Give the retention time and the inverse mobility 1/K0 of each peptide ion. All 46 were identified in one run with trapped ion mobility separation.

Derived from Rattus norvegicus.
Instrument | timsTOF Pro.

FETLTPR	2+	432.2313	24.2	0.834
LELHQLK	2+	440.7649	17.7	0.841
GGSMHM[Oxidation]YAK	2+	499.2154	7.4	0.863
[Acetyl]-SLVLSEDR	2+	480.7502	22.2	0.852
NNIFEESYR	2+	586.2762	35.3	0.922
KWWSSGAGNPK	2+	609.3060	17.4	0.963
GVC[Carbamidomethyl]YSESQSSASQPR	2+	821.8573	11.1	1.045
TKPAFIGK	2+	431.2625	12.1	0.830
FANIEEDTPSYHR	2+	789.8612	28.1	1.075
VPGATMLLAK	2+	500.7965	44.7	0.840
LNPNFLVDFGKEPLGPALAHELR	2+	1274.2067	78.7	1.361
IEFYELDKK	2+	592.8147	37.1	0.949
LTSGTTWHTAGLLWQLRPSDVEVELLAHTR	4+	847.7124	79.1	1.096
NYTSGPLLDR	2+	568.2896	30.9	0.927
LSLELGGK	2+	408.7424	37.8	0.770
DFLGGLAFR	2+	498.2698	73.4	0.865
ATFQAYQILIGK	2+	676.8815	68.5	0.973
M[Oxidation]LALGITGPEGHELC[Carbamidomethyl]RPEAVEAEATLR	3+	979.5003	57.5	1.085
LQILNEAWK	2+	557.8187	55.7	0.902
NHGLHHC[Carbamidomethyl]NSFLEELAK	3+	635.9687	31.3	0.950
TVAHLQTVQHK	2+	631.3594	7.7	0.981
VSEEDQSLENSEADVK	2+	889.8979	20.8	1.074
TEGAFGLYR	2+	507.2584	37.5	0.865
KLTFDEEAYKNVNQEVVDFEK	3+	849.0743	67.7	0.967
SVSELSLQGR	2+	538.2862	26.9	0.884
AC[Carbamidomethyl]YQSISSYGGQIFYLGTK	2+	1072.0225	71.9	1.238
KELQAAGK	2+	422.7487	6.3	0.805
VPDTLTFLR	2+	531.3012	60.0	0.869
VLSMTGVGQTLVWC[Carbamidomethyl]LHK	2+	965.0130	74.0	1.278
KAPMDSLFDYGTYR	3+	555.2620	56.7	0.853
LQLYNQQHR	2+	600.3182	14.5	0.956
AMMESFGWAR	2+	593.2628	54.8	0.931
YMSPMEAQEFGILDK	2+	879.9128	68.6	1.148
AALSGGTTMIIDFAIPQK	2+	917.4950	75.4	1.173
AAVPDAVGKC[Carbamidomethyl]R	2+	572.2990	10.9	0.951
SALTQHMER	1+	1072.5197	9.6	1.370
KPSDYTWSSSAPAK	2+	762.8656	18.7	1.024
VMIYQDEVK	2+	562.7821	30.1	0.929
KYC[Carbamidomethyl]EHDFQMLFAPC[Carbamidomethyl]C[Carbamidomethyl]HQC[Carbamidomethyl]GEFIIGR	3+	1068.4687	65.0	1.106
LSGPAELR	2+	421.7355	20.4	0.794
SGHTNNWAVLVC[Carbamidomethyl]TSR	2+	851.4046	42.3	1.096
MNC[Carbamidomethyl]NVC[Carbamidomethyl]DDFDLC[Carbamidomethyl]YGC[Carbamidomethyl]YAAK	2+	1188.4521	60.0	1.277
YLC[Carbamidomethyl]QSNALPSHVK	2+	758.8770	21.0	1.051
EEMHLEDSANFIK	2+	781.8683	42.9	1.087
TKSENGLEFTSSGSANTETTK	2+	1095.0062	19.2	1.241
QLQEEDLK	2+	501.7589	14.1	0.885